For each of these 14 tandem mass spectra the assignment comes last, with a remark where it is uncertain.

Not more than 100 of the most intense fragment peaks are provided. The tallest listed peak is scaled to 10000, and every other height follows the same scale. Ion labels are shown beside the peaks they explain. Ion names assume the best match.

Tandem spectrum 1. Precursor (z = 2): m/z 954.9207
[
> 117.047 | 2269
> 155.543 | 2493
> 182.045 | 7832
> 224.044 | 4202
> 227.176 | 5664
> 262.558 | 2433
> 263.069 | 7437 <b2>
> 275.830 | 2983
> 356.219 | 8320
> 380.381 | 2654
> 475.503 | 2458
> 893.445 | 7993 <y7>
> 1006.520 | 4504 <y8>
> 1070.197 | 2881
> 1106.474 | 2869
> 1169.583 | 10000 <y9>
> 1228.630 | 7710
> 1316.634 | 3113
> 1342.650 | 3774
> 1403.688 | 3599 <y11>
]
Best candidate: DM(+15.99)QDSFYITE(+14.02)ETLMR [speculative, 20%] / DM(+15.99)QDSFYITEE(+14.02)TLMR [speculative, 20%]
These differ only in where the modification sits.
Precursor neutral mass: 1907.827 Da

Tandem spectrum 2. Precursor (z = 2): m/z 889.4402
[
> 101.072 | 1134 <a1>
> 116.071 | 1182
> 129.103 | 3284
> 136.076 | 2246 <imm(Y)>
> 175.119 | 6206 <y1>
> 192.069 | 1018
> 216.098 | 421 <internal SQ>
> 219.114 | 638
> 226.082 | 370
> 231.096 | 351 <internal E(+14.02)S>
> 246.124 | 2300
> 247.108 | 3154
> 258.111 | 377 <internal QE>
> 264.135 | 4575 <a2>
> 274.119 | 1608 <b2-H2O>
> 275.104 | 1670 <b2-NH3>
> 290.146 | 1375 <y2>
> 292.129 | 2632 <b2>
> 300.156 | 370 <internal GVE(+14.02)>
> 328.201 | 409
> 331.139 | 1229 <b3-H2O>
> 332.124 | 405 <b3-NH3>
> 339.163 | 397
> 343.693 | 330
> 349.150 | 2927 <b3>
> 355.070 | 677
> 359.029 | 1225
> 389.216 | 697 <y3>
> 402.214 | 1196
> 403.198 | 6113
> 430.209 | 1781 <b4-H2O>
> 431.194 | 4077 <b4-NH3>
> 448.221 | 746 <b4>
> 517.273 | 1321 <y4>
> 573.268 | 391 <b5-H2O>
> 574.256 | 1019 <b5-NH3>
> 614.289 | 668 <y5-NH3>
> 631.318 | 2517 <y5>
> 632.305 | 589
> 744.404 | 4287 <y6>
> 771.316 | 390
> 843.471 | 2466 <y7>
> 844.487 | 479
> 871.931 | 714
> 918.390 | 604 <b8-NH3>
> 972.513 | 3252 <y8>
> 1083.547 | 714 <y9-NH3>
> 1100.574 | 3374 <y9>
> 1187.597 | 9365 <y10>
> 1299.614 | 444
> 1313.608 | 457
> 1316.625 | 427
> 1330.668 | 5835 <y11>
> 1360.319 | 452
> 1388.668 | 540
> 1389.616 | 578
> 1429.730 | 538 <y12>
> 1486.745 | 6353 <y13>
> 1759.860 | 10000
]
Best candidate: QYGVE(+14.02)SQEVLNQVDR [good, 90%]
Protein's organism: Bacillus subtilis
Precursor neutral mass: 1776.866 Da

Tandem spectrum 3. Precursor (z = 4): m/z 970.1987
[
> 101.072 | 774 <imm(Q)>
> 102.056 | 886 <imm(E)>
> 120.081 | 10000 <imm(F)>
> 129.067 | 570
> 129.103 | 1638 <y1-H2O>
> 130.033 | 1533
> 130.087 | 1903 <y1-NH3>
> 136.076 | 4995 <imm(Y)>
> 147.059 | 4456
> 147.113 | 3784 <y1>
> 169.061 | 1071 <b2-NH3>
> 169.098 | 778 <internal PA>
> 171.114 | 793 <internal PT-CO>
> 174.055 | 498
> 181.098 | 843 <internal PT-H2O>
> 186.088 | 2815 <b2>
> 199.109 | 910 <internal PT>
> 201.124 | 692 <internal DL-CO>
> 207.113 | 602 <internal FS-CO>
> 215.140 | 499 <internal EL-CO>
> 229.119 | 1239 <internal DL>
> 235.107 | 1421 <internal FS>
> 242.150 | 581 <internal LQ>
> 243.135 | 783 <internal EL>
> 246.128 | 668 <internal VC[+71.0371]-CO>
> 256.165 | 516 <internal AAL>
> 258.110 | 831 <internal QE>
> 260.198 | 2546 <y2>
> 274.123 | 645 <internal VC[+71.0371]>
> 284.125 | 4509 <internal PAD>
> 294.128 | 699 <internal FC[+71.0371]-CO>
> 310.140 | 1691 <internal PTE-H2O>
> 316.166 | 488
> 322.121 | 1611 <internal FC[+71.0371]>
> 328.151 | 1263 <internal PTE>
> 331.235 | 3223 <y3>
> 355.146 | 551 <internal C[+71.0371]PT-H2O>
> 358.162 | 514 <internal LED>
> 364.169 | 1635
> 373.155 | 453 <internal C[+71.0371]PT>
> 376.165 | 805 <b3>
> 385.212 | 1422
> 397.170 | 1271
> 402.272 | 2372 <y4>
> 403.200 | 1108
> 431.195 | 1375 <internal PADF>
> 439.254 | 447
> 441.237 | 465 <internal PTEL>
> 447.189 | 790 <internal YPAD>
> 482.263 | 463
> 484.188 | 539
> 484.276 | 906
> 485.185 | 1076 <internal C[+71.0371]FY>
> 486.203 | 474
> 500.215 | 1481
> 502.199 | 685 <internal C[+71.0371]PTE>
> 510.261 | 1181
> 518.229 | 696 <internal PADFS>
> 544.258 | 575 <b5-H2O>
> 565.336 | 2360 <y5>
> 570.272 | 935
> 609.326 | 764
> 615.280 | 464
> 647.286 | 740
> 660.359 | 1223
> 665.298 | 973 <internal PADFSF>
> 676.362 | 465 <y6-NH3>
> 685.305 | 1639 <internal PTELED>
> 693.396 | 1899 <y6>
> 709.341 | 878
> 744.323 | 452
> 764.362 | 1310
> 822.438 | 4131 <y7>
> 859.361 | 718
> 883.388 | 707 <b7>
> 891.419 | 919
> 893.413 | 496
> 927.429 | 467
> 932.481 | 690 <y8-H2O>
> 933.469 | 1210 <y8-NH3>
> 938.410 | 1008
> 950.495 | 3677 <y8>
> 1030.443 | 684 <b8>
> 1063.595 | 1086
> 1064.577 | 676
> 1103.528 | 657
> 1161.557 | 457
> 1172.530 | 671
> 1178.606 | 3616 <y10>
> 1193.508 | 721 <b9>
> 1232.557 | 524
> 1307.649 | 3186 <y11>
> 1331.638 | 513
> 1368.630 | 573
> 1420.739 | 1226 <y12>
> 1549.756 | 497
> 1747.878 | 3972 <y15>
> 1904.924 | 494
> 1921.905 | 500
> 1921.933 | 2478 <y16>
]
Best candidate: GQW[+3.9949]SVFC[+71.0371]FYPADFSFVC[+71.0371]PTELEDLQEQYAALK [tentative, 40%]
Precursor neutral mass: 3876.766 Da

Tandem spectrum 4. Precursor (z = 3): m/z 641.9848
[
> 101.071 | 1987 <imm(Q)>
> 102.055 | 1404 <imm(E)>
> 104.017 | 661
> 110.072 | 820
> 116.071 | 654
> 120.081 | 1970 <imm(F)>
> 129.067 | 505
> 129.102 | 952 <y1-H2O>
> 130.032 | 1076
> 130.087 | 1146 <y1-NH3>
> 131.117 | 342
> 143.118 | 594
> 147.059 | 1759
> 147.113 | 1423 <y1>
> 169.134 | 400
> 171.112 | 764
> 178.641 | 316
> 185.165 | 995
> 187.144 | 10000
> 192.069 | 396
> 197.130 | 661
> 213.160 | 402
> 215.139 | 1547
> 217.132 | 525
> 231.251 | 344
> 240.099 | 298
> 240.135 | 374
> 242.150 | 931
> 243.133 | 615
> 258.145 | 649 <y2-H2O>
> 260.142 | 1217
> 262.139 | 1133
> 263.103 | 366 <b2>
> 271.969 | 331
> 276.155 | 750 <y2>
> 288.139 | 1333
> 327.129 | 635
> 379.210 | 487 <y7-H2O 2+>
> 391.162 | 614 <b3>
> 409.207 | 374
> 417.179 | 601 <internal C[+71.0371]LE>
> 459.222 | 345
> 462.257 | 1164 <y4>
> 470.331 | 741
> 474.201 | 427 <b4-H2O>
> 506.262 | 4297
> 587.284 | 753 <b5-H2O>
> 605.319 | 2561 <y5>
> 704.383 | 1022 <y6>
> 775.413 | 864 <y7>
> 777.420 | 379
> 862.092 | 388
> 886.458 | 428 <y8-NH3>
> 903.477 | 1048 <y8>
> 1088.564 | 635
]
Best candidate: FDQTIC[+71.0371]LEQAVE[+14.0157]SVEK [tentative, 40%]
Precursor neutral mass: 1922.933 Da

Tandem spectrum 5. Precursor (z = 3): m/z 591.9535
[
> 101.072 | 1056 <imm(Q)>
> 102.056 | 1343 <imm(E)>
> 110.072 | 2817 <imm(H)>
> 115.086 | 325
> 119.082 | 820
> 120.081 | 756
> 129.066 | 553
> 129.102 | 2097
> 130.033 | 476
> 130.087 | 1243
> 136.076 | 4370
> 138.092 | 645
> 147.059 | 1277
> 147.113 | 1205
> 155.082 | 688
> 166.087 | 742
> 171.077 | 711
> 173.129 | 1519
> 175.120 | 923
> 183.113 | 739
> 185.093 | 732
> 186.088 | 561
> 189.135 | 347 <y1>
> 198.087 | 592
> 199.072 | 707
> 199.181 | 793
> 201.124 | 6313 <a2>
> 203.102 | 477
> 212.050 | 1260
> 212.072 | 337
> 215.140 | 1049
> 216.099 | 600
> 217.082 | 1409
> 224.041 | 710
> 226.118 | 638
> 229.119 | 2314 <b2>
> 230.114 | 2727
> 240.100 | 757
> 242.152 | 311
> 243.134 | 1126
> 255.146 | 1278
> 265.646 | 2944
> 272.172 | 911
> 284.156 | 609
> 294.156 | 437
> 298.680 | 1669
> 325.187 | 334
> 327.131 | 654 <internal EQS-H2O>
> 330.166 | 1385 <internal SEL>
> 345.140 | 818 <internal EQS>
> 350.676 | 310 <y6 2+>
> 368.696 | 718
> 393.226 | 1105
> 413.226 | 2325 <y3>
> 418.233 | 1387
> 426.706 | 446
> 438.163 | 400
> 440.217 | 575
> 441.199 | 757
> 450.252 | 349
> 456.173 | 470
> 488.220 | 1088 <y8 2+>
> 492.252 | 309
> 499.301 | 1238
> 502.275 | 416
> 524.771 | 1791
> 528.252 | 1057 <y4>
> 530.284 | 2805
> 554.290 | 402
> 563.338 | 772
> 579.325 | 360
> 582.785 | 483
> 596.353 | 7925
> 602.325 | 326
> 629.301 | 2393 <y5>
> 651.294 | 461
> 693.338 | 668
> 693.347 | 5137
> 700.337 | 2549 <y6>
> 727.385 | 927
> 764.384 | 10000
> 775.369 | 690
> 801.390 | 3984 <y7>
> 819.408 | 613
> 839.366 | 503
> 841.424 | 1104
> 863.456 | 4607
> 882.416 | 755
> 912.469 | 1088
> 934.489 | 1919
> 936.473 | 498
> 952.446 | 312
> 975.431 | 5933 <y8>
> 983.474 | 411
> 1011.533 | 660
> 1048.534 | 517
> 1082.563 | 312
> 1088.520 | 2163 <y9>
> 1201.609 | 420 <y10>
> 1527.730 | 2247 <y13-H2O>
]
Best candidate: VEQSELLC[+71.0371]TATDSHR[+14.0157] [speculative, 30%] / VEQSELLC[+71.0371]TATD[+14.0157]SHR [speculative, 5%]
These differ only in where the modification sits.
Precursor neutral mass: 1772.839 Da

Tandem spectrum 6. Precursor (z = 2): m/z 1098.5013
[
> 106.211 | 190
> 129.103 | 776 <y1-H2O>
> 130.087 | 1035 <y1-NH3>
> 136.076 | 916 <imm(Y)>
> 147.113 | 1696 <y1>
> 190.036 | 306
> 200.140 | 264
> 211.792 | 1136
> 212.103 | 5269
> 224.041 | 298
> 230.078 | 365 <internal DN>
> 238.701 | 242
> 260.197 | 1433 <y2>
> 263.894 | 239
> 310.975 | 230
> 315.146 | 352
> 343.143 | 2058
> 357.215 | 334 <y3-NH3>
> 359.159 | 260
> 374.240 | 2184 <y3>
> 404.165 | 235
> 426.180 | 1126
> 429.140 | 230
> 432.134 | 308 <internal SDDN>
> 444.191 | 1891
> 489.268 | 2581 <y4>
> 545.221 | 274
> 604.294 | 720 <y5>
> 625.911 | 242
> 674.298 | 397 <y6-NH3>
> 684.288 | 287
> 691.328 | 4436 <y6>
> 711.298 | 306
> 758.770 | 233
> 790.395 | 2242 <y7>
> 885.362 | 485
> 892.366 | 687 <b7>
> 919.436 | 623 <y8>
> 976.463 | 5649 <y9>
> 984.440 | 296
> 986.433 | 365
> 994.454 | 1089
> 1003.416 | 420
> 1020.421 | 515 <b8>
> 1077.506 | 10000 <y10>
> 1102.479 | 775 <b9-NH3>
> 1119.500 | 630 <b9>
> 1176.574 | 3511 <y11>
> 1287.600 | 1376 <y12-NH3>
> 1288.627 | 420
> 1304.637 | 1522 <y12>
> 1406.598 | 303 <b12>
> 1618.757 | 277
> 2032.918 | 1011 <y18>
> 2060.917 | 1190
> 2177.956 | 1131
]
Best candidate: YKPN[-17.0265]MTC[+71.0371]QVTGEVSDDNLK [speculative, 35%]
Precursor neutral mass: 2194.988 Da

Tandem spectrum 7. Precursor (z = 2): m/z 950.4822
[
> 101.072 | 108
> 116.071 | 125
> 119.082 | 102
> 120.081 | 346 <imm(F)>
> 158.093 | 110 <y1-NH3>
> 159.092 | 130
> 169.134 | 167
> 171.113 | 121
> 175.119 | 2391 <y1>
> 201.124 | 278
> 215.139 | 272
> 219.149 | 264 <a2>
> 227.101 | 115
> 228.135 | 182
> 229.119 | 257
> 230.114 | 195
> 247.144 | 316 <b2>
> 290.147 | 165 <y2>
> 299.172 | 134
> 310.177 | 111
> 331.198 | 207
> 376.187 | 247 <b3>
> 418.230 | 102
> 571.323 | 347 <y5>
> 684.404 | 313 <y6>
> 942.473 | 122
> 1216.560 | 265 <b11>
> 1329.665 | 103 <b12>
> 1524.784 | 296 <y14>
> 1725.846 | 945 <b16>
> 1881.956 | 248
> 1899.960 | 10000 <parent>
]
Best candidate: FVEFFGPGIAELPLADR with a sodium ion in place of a proton (+21.982 Da); the site is not settled [tentative, 40%]
Precursor neutral mass: 1898.950 Da

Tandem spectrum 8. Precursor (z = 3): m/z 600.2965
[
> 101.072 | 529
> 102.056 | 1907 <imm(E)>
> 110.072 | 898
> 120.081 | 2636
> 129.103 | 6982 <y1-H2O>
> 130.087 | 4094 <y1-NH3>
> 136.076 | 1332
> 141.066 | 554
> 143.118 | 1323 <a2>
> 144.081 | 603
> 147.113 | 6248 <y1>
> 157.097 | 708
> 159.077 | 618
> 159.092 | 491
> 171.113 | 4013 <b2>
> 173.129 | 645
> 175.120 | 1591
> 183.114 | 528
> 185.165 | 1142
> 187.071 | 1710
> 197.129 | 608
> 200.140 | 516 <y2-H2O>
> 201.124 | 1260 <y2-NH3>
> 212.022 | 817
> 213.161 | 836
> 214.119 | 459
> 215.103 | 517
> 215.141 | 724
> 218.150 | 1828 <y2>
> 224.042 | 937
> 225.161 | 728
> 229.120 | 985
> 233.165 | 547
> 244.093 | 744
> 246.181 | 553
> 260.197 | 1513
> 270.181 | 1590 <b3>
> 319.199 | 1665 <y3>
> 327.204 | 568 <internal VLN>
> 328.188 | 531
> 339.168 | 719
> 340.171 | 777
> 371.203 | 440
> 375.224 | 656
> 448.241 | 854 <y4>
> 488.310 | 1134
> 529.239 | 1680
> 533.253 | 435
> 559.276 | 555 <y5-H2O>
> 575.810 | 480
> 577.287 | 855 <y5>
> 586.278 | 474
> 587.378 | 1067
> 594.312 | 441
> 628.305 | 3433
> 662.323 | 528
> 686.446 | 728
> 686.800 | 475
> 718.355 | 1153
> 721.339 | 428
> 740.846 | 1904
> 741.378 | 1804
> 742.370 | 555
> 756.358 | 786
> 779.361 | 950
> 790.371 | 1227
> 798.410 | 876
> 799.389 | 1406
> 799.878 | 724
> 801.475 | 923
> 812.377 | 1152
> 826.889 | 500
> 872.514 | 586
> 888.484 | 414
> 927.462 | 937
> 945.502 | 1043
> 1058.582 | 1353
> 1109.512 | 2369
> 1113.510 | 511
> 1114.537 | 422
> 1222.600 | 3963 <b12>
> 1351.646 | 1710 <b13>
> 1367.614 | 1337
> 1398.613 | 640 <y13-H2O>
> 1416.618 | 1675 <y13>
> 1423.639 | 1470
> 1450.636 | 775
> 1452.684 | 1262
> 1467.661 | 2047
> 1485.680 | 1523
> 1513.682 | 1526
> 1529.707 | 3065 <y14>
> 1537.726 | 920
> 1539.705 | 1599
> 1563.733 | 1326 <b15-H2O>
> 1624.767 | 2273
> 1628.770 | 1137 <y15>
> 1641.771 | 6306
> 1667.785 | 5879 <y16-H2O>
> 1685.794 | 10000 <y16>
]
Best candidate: IGVLTVLNGTTDEETAK with a calcium ion in place of two protons (+37.947 Da) (unlocalised) [good, 90%]
Protein's organism: Bacillus subtilis
Precursor neutral mass: 1797.868 Da

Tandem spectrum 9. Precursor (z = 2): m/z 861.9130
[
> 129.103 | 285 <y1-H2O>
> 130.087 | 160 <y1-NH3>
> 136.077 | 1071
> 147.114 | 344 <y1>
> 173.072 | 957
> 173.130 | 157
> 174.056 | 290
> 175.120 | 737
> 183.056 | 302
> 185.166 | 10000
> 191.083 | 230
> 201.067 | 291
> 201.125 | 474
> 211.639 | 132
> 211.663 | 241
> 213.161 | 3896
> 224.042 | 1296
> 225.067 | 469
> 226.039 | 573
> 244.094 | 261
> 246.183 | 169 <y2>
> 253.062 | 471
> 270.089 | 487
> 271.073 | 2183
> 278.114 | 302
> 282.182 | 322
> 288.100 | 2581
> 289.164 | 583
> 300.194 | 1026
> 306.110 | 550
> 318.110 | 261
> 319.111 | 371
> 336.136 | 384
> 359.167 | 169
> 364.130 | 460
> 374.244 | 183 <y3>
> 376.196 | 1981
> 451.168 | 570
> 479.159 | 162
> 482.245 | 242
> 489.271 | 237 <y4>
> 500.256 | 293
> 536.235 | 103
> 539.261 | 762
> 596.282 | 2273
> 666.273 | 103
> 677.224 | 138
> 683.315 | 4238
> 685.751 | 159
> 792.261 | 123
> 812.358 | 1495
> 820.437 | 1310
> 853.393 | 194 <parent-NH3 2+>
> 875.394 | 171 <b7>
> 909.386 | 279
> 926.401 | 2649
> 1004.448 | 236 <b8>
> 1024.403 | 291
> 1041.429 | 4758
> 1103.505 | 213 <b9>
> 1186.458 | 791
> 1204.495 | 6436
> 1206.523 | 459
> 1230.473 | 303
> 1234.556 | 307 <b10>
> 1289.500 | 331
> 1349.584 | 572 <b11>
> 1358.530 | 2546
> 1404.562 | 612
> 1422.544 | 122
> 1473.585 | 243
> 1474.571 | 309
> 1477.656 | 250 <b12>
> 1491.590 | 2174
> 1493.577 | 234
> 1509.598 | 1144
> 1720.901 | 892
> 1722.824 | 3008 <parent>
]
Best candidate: RQENFAEEVMN(+0.98)QVK [tentative, 60%]
Precursor neutral mass: 1721.811 Da

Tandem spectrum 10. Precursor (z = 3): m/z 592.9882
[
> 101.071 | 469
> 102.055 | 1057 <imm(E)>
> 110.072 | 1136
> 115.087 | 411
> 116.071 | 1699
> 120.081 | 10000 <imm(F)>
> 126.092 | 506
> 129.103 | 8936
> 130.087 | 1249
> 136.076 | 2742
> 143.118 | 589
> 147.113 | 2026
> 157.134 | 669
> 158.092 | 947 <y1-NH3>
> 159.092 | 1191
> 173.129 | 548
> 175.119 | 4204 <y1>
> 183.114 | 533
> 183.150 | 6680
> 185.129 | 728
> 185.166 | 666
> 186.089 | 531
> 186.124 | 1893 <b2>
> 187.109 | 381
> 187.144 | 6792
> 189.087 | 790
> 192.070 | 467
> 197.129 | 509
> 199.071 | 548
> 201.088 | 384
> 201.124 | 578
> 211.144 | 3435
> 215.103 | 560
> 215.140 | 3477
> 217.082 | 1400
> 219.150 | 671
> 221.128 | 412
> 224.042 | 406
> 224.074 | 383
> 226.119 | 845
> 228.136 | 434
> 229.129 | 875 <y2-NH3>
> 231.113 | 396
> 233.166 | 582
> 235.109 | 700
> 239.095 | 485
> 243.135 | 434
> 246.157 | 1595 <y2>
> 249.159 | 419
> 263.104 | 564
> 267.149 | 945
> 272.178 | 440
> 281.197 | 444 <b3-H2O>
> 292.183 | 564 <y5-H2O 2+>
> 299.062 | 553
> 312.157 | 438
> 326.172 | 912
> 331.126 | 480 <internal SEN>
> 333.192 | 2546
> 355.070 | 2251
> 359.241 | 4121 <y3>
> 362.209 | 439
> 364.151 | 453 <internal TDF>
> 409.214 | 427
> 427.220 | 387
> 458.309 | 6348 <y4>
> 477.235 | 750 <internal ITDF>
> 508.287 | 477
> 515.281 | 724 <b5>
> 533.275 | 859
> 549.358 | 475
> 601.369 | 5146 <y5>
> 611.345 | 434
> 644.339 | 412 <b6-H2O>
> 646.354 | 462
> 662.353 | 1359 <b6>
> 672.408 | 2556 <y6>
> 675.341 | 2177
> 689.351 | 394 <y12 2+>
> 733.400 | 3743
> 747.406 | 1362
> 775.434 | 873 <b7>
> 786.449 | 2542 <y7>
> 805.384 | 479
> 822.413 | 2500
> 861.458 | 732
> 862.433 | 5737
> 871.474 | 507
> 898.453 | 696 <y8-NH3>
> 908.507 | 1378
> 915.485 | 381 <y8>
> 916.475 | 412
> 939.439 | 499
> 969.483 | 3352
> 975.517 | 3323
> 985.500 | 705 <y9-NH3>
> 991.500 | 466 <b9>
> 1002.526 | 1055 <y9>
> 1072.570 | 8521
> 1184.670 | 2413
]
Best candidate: GKITDFLSENAE(+14.02)VIAR [good, 90%]
Protein's organism: Bacillus subtilis
Precursor neutral mass: 1775.943 Da

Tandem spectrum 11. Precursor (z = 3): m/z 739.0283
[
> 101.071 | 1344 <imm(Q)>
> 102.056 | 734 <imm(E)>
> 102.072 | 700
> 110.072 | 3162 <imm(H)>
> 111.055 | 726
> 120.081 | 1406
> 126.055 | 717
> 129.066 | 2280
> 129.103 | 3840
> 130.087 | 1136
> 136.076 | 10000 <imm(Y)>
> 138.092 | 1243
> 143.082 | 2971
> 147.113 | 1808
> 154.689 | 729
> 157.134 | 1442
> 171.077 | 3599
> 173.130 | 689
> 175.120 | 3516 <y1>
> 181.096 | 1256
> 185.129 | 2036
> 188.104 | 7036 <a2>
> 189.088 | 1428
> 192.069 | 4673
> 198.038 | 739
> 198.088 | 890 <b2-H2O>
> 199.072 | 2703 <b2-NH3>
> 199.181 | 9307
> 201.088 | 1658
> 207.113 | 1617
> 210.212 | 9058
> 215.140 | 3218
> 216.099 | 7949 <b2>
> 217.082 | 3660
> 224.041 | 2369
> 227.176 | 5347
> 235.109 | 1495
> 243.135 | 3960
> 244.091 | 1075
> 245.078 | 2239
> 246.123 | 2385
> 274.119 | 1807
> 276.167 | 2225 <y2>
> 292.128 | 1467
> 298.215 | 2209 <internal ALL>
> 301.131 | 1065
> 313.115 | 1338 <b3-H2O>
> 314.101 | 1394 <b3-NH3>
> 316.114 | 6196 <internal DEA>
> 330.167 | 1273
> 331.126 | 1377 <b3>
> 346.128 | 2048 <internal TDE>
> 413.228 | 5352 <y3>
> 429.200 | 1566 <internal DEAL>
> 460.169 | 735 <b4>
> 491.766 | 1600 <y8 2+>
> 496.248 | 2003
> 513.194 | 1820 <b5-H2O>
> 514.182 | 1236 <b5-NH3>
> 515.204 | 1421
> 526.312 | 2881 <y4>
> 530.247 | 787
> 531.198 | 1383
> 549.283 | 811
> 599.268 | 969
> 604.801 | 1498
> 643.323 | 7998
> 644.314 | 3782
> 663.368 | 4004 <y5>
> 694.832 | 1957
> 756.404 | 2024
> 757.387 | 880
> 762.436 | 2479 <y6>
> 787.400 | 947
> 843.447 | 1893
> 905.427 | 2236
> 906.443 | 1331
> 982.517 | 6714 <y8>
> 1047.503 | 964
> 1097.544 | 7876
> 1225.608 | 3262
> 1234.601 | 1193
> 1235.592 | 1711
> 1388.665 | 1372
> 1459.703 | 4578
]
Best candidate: NTDEALLAYQNGYVHLHTR [good, 90%]
Protein's organism: Bacillus subtilis
Precursor neutral mass: 2214.063 Da

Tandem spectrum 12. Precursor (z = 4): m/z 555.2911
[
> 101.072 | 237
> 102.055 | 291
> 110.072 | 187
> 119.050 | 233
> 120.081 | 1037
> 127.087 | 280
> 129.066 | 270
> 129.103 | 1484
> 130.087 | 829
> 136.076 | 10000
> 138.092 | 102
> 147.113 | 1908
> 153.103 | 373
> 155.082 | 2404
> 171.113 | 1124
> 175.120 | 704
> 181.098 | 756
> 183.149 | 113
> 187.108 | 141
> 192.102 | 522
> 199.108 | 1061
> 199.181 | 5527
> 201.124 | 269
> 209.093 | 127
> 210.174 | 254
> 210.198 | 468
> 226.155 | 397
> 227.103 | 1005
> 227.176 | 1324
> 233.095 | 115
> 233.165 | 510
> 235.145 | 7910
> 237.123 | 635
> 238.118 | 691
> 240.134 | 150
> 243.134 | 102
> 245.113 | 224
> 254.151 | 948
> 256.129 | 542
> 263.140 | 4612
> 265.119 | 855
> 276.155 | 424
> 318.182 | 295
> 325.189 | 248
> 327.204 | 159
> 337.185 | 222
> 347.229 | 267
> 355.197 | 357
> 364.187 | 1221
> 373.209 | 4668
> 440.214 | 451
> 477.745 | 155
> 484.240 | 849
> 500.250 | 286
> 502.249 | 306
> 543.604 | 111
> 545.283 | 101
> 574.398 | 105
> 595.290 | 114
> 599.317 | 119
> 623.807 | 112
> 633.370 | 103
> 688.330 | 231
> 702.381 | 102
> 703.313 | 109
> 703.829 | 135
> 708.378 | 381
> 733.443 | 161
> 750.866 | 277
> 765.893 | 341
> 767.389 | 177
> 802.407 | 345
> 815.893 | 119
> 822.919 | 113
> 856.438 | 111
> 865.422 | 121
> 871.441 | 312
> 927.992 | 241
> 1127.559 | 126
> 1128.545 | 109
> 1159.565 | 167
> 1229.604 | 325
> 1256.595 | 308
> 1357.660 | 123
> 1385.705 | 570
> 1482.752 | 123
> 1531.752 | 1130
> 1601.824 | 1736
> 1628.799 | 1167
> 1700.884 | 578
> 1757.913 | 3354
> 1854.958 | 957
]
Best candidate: no reliable match
Precursor neutral mass: 2217.135 Da

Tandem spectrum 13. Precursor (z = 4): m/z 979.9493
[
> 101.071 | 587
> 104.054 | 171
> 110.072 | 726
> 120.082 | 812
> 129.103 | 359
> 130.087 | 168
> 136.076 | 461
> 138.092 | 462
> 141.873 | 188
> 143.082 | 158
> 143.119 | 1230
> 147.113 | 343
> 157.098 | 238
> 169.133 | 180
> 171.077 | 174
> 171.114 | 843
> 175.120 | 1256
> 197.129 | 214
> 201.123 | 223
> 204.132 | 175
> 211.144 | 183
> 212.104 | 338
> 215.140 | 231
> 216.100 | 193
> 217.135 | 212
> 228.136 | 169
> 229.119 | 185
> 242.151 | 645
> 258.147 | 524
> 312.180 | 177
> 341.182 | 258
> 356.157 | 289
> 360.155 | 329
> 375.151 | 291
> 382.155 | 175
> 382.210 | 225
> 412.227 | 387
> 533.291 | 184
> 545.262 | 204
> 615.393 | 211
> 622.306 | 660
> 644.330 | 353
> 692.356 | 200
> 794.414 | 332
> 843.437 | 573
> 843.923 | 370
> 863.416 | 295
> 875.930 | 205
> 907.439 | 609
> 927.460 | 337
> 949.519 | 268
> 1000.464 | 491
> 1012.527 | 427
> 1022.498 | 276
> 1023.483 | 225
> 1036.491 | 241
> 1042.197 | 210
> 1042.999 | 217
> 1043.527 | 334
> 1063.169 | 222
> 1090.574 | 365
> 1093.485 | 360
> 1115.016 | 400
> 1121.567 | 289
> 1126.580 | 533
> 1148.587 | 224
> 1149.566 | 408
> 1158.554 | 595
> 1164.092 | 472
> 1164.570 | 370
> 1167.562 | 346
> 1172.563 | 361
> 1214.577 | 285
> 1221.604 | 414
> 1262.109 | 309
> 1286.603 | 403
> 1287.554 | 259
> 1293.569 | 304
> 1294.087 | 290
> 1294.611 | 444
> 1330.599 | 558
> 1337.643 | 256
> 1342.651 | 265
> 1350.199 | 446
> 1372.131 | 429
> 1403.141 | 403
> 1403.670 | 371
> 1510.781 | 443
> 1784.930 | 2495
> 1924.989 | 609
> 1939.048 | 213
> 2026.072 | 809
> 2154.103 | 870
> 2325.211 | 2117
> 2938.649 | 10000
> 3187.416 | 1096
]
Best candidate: not identified
Precursor neutral mass: 3915.768 Da

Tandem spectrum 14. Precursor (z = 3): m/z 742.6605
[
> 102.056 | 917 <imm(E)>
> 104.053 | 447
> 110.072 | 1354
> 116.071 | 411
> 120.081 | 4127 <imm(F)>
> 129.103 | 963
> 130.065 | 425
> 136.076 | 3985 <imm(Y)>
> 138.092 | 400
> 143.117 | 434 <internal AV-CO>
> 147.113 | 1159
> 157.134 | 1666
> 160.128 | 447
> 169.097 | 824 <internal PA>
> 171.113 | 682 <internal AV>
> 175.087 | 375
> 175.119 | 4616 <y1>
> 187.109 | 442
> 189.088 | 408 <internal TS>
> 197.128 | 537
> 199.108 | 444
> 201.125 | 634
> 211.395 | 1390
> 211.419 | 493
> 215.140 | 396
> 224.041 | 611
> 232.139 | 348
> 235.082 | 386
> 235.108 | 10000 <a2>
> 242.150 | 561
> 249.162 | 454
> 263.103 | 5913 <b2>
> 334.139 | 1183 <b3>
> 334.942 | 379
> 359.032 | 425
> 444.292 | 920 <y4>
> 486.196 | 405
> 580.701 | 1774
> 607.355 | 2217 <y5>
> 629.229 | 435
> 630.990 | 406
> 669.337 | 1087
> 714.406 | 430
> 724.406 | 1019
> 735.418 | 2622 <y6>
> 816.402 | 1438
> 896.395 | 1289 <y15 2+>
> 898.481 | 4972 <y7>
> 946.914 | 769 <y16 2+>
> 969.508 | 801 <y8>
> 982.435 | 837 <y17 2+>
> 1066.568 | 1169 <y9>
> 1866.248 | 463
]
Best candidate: DFATSELEDNPAYQYAVVR and a calcium ion in place of two protons (+37.947 Da), position not fixed by the fragments [good, 90%]
Protein's organism: Bacillus subtilis
Precursor neutral mass: 2224.960 Da

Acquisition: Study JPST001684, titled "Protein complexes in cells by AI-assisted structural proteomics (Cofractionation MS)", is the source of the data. The sample analysed here came from Bacillus subtilis subsp. subtilis str. 168. The protease used was trypsin. Analysis was carried out on Q Exactive.